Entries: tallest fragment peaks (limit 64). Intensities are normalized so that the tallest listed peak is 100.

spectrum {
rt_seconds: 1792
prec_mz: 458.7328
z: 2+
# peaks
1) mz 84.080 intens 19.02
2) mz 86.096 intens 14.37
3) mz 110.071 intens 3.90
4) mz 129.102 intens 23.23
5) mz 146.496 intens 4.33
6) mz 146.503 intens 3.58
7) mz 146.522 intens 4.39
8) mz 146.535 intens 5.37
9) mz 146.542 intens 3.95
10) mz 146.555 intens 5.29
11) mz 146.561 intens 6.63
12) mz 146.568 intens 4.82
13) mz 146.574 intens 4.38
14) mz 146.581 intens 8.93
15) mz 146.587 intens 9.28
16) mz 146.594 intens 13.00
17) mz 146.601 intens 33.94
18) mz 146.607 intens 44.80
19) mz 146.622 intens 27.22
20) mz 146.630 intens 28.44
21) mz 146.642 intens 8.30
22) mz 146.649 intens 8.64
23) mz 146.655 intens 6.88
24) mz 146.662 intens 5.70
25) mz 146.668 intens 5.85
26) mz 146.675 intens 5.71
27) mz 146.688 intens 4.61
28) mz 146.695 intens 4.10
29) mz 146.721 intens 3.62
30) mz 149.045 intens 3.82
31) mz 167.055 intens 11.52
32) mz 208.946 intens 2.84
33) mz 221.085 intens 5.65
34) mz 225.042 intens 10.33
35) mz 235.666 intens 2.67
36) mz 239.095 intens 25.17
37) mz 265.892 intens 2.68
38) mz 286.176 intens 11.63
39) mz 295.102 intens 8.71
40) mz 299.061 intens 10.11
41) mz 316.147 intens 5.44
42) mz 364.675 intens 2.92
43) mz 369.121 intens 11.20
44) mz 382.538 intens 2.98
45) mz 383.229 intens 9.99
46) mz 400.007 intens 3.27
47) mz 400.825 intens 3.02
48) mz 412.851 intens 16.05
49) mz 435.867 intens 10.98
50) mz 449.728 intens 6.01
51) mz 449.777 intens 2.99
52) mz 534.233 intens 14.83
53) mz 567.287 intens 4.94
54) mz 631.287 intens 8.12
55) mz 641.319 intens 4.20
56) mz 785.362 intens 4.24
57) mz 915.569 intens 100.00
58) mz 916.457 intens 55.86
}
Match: KM(ox)NSGPPGL
ID confidence: very likely
Monoisotopic mass: 915.4484 Da | Explained intensity: 24% | Bonds covered: 5 of 8 | Protein: Ribosome biogenesis regulatory protein homolog (RRS1, Q15050) | Observed mass: 915.451 Da | Stretches of unproven order: K1-M2, N3-G5
Peak labels: Imm-K-NH3 = 84.080; Imm-L/I = 86.096; y3 = 286.176; b6++ = 316.147; b7++ = 364.675; y4 = 383.229; p-H2O++ = 449.728; b5 = 534.233; b6-CH4SO = 567.287; b6 = 631.287; y7 = 641.319; b8 = 785.362; p = 916.457

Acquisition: Sample from Homo sapiens. Conditions of this sample: run type: fraction series; strain: SK-N-MC expressing HLA-A*02:01; material: cells; health: Ewing sarcoma; treatment: untreated; extract: HLA class I peptides (bb7.2 immunoprecipitation); fraction: 4. Protease digestion: not performed. The instrument was Orbitrap Fusion.